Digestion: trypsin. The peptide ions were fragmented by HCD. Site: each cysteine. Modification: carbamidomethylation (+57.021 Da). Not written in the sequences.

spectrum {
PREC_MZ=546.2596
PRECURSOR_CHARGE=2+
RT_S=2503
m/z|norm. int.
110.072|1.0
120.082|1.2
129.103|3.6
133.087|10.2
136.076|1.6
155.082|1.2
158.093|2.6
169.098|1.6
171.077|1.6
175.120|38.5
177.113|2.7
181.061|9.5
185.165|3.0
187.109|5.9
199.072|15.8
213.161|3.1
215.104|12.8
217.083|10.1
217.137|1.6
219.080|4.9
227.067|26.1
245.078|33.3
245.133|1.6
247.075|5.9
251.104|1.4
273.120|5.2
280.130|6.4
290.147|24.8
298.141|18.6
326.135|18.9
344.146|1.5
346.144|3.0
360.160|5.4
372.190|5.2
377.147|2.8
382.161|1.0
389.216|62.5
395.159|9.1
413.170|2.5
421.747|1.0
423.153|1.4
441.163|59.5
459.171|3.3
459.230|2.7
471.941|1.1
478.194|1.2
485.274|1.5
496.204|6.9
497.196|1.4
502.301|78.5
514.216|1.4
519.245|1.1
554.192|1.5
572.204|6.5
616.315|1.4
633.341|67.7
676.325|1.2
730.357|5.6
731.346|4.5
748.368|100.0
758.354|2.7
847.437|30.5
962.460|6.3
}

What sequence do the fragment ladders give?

Precursor neutral mass is 1090.505 Da (m/z 546.2596, charge state 2+).

y ladder, read from the C-terminal end, beginning with water plus a proton (19.018):
y1 175.120: +156.102 = R
y2 290.147: +115.027 = D
y3 389.216: +99.069 = V
y4 502.301: +113.085 = L/I
y5 633.341: +131.040 = M
y6 748.368: +115.027 = D
y7 847.437: +99.069 = V
y8 962.460: +115.023 = D
The last y ion falls 129.05 short of MH+, which corresponds to E

b series, N-terminal residue first, counted from a proton (1.007):
b2 245.078: +244.071 = a gap consistent with D + E, or M(+15.99) + P
b3 344.146: +99.068 = V
b4 459.171: +115.025 = D

The matching sequence is EDVDMLVDR, which has a calculated mass of 1090.496 Da. Telling L from I takes more than these masses.

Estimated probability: 99%
Fragment assignments:
y1-NH3 158.093
y1 175.120
internal LV-CO 185.165
internal DV-CO 187.109
internal LV 213.161
internal DV 215.104
a2 217.083
internal ML-CO 217.137
internal DM-CO 219.080
b2-H2O 227.067
b2 245.078
internal ML 245.133
internal DM 247.075
y2-NH3 273.120
y2 290.147
b3-H2O 326.135
b3 344.146
internal VDM 346.144
internal DML 360.160
y3-NH3 372.190
y3 389.216
b4-H2O 441.163
b4 459.171
internal VDML 459.230
y4-NH3 485.274
y4 502.301
b5-H2O 572.204
y5-NH3 616.315
y5 633.341
y6-H2O 730.357
y6-NH3 731.346
y6 748.368
y7 847.437
y8 962.460